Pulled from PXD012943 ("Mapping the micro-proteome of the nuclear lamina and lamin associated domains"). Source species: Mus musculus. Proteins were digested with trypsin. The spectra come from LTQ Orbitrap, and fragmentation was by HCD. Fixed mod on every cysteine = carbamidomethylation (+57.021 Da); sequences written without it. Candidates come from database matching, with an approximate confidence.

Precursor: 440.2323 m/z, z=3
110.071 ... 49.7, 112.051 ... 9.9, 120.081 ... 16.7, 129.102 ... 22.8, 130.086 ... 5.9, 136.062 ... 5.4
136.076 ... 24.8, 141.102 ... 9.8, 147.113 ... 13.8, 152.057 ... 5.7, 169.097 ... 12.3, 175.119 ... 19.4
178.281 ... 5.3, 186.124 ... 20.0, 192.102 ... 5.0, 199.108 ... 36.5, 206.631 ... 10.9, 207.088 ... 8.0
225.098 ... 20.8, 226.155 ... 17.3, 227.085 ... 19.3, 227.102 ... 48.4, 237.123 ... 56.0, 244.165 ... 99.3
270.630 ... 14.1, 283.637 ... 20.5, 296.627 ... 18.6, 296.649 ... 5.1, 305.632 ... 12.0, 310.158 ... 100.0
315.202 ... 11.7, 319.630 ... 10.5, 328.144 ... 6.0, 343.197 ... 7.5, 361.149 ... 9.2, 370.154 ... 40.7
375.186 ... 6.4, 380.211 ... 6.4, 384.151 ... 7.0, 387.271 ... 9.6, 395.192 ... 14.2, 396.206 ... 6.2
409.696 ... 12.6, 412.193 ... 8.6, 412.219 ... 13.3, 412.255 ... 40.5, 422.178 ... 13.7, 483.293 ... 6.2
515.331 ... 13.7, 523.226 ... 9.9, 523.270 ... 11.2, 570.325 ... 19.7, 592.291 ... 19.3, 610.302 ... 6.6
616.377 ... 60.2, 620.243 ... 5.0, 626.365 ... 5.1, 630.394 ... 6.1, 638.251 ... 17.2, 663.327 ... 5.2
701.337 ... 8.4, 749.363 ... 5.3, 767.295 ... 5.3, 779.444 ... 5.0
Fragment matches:
y1 +K	147.113
y2 +P	244.165
y3 +A	315.202
y4 +P	412.255
y4++	206.631
y5 +A	483.293
y6 +S	570.325
b2 +PE	227.102
b4 +PA	395.192
b5 +K(bio)	749.363
b5++	375.186
y1-H2O	129.102
y1-NH3	130.086
y2-H2O	226.155
b6-H2O++	409.696
a2	199.108
internal PAK(bio)	523.270
internal PAK(bio)S	610.302
Match: PEPAK(bio)SAPAPK
Confidence in the match: 0.90
Mods: biotinylation on K5
Molecular formula: C59H95N15O17S
Precursor mass error: -0.0 ppm
Matched intensity: 34%
Bond coverage: 8 of 10
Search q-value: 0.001
Neutral mass: 1317.675 Da